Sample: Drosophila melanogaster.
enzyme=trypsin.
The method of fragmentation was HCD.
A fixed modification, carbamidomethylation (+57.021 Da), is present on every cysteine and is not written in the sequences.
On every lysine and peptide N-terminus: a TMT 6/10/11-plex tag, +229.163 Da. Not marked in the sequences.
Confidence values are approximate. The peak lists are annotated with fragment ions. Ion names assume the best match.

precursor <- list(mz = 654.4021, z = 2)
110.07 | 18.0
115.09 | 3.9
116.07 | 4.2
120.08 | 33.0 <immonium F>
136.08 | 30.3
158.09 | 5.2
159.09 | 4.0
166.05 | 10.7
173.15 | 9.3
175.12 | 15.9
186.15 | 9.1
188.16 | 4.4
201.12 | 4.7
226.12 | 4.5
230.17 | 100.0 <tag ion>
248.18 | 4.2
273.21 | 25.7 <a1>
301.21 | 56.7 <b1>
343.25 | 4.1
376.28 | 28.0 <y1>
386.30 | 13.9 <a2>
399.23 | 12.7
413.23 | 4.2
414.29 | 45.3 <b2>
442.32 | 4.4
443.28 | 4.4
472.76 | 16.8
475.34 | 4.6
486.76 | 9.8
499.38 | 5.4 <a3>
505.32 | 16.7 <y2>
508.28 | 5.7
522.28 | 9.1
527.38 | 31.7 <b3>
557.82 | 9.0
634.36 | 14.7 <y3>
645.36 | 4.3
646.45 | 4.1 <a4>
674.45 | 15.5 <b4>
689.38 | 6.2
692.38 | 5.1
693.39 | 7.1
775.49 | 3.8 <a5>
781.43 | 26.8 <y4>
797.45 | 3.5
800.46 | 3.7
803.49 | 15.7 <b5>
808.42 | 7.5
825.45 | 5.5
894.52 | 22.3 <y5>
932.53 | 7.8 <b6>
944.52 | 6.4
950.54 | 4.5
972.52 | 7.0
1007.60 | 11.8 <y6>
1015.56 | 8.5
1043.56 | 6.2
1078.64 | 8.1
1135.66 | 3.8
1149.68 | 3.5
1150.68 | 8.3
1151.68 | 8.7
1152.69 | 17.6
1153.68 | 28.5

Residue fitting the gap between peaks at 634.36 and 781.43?
The step is 147.07; phenylalanine (F) has residue mass 147.07 and matches it.

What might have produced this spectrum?
AILFEEK
Probability correct: 0.99

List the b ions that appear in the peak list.
b1, b2, b3, b4, b5 and b6.

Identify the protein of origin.
Probable DNA mismatch repair protein Msh6 (Msh6, Q9VUM0), residues 683 to 689.